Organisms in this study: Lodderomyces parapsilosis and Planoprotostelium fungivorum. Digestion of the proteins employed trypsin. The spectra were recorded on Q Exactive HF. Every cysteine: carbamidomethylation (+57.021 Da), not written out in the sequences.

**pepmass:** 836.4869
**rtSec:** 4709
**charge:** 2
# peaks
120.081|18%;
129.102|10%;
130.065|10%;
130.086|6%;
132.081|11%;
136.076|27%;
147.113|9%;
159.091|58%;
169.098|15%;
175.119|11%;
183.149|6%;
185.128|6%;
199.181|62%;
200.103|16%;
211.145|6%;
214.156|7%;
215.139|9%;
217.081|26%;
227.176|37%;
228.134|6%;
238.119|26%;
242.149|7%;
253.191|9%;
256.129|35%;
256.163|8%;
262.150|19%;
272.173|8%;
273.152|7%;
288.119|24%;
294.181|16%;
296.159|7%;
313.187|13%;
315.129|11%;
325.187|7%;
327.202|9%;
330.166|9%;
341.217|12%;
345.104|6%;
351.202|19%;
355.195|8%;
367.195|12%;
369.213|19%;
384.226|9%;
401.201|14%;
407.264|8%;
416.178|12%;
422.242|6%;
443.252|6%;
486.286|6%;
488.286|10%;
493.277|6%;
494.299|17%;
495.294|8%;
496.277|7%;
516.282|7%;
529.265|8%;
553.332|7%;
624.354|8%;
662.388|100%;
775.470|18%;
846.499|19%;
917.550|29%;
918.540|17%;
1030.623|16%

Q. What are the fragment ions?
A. 147.11 = y1 +K; 294.18 = y2 +F; 407.26 = y3 +L; 494.30 = y4 +S; 662.39 = y6 +PA; 775.47 = y7 +L; 846.50 = y8 +A; 917.55 = y9 +A; 1030.62 = y10 +L; 227.18 = b2 +LL; 443.25 = b4 +TD; 129.10 = y1-H2O; 130.09 = y1-NH3; 496.28 = b5-H2O; 199.18 = a2; 238.12 = int. PAS-H2O; 256.13 = int. PAS; 288.12 = int. TDA; 313.19 = int. AQL; 315.13 = int. DAQ; 330.17 = int. LTD; 369.21 = int. LPAS; 384.23 = int. AQLA; 401.20 = int. LTDA; 416.18 = int. TDAQ; 516.28 = int. PASLF; 120.08 = imm(F)

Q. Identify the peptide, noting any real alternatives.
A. LLTDAQLAALPASLFK (confidence 0.99)

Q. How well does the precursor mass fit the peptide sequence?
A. Theoretical m/z 836.4876; mass error -0.9 ppm.

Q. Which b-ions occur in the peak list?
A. b2 and b4.